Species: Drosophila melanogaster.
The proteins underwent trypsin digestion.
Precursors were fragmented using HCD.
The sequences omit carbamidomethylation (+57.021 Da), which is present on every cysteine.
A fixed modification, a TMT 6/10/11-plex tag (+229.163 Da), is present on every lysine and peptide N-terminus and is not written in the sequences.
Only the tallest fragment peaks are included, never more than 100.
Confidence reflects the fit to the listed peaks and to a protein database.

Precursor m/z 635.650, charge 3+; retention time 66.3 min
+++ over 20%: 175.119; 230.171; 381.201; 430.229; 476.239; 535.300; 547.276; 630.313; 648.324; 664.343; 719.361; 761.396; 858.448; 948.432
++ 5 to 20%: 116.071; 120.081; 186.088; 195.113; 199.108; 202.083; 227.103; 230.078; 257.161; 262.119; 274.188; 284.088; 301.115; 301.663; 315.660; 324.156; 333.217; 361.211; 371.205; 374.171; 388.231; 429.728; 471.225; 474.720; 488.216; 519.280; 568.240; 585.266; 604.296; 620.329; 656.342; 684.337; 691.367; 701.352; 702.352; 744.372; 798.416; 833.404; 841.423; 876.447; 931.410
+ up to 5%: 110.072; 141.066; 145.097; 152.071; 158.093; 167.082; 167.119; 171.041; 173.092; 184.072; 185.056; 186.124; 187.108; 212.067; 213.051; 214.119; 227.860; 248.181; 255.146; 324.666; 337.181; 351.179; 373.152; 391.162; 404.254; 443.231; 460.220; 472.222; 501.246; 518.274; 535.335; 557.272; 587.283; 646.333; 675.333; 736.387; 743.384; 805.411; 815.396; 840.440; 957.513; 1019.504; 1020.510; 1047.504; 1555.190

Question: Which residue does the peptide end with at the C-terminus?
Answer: Arginine, written R.

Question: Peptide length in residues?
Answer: 15 residues in total.

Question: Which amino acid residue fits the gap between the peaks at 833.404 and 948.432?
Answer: The gap is 115.028, which matches aspartate (D), residue mass 115.027.

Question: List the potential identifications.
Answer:
- MDATANDVPPEFNVR (high)

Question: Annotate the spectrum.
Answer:
m/z 120.081: immonium F
m/z 145.097: int. AT-CO
m/z 158.093: y1-NH3
m/z 167.119: int. PP-CO
m/z 173.092: int. AT
m/z 175.119: y1
m/z 186.088: int. AN
m/z 186.124: int. NV-CO
m/z 195.113: int. PP
m/z 199.108: int. PE-CO
m/z 202.083: int. ND-CO
m/z 214.119: int. NV
m/z 227.103: int. PE
m/z 230.078: int. ND
m/z 230.171: cleaved tag
m/z 257.161: y2-NH3
m/z 262.119: int. FN
m/z 274.188: y2
m/z 301.115: int. AND
m/z 324.156: int. PPE
m/z 333.217: a1
m/z 361.211: b1
m/z 371.205: y3-NH3
m/z 373.152: int. EFN-H2O
m/z 374.171: int. PEF
m/z 381.201: y6++
m/z 388.231: y3
m/z 391.162: int. EFN
m/z 429.728: y7++
m/z 471.225: int. PPEF
m/z 476.239: b2
m/z 488.216: int. PEFN
m/z 518.274: y4-NH3
m/z 519.280: a3
m/z 535.300: y4
m/z 547.276: b3
m/z 585.266: int. PPEFN
m/z 587.283: int. PEFNV
m/z 620.329: a4
m/z 630.313: b4-H2O
m/z 646.333: y5-H2O
m/z 648.324: b4
m/z 664.343: y5
m/z 684.337: int. PPEFNV
m/z 691.367: a5
m/z 701.352: b5-H2O
m/z 719.361: b5
m/z 743.384: y6-H2O
m/z 744.372: y6-NH3
m/z 761.396: y6
m/z 805.411: a6
m/z 815.396: b6-H2O
m/z 833.404: b6
m/z 840.440: y7-H2O
m/z 841.423: y7-NH3
m/z 858.448: y7
m/z 931.410: b7-NH3
m/z 948.432: b7
m/z 957.513: y8
m/z 1019.504: a8
m/z 1020.510: a8 13C
m/z 1047.504: b8

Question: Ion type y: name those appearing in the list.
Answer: y1, y2, y3, y4, y5, y6, y7 and y8.